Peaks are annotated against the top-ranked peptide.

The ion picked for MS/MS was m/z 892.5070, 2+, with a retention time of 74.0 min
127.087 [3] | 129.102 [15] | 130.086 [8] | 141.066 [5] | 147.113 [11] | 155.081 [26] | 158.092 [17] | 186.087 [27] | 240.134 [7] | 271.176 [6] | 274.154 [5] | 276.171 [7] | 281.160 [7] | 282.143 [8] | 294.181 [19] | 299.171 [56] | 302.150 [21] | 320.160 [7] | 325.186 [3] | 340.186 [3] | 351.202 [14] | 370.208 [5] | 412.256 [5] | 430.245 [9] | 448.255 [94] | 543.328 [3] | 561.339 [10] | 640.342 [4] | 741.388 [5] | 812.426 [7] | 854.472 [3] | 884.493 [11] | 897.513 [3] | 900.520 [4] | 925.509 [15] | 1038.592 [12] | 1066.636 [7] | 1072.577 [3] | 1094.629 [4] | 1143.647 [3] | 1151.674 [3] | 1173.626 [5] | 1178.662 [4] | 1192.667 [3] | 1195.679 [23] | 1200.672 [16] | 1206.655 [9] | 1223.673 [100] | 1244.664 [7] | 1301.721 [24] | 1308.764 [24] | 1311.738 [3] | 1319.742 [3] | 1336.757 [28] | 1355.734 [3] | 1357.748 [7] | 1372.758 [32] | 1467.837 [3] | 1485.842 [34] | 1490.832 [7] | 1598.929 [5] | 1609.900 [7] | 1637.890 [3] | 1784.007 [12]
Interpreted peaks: y1+ +K 147.113 | y2+ +F 294.181 | y3+ +G 351.202 | y4+ +P 448.255 | y5+ +I 561.339 | y8+ +PIE 900.520 | y10+ +SR 1143.647 | y11+ +G 1200.672 | y12+ +T 1301.721 | y13+ +A 1372.758 | y14+ +L 1485.842 | y15+ +I 1598.929 | b2+ +NA 186.087 | b3+ +I 299.171 | b4+ +L 412.256 | b9+ 884.493 | b11+ +PI 1094.629 | b12+ +E 1223.673 | b13+ +I 1336.757 | b15+ +PG 1490.832 | b16+ +F 1637.890 | y1-H2O+ 129.102 | y1-NH3+ 130.086 | y2-H2O+ 276.171 | y4-H2O+ 430.245 | y13-NH3+ 1355.734 | y14-H2O+ 1467.837 | b3-H2O+ 281.160 | b3-NH3+ 282.143 | b12-NH3+ 1206.655 | b13-NH3+ 1319.742 | a2+ 158.092 | a3+ 271.176 | a11+ 1066.636 | a12+ 1195.679 | a13+ 1308.764 | a16+ 1609.900 | parent+ 1784.007 | int. PG-CO 127.087 | int. PG 155.081 | int. PGF 302.150 | int. PIE 340.186
ID: NAILATGSRPIEIPGFK
Conf.: very high
Mods: none | Protein match: Dihydrolipoyl dehydrogenase (lpdA, A0A0B6AH20) | Position in protein: 142-158 | Protein's organism: Priestia megaterium | Observed mass: 1782.999 Da

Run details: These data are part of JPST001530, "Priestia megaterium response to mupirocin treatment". Biological source: Priestia megaterium NBRC 15308 = ATCC 14581. Proteins were subjected to digestion with trypsin. Instrument of acquisition: Q Exactive.